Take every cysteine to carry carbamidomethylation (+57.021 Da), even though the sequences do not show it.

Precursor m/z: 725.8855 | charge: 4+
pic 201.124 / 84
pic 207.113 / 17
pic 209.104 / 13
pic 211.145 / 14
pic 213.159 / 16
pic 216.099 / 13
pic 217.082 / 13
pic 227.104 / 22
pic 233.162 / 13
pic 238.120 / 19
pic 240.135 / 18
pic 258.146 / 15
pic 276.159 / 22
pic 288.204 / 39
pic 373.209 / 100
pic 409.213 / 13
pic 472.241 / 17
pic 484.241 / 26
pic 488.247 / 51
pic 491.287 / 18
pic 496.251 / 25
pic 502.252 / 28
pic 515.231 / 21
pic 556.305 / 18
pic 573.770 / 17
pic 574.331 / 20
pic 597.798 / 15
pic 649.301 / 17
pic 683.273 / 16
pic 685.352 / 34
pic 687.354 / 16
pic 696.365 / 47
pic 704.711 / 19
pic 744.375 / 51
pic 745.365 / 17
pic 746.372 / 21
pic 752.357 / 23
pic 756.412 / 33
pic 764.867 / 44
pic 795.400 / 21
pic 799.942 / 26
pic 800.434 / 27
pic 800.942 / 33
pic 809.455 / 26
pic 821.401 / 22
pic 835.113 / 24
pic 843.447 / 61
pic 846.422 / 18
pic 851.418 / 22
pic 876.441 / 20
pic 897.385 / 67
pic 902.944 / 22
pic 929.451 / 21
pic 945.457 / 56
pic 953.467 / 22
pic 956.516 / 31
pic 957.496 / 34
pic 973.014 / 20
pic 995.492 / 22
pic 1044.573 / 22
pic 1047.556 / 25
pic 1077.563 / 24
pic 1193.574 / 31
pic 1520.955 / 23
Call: SILSSHALFTSGTPHALHTVVLEEPEK
Confidence: 90%
PTMs: none; Chemical formula: C130H206N34O41; Calculated mass: 2899.5080 Da; Intensity explained: 35%; Order not fixed by the main ion series: S1-I2, L3-A7, T10-T13, P14-V20, L22-E23, E26-K27
Annotated peaks: 201.124 = b2, 258.146 = y2-H2O, 276.159 = y2, 373.209 = y3, 484.241 = y4-H2O, 502.252 = y4, 556.305 = int PHALH, 696.365 = b7, 744.375 = y6, 795.400 = b16-H2O++, 799.942 = y14++, 800.434 = b23+++, 809.455 = b8, 843.447 = y7, 956.516 = b9, 973.014 = y18++

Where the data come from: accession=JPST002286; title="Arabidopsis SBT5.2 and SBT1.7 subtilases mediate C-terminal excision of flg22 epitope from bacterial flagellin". Sample details: organism: Arabidopsis thaliana; strain: Columbia; material: submerged culture medium; genotype: wild type; medium: B5 liquid medium with 1% sucrose; extract: Lys-C/trypsin digest. The proteins had been digested by trypsin. Mass spectrometer: Q Exactive. Fragmentation method: HCD.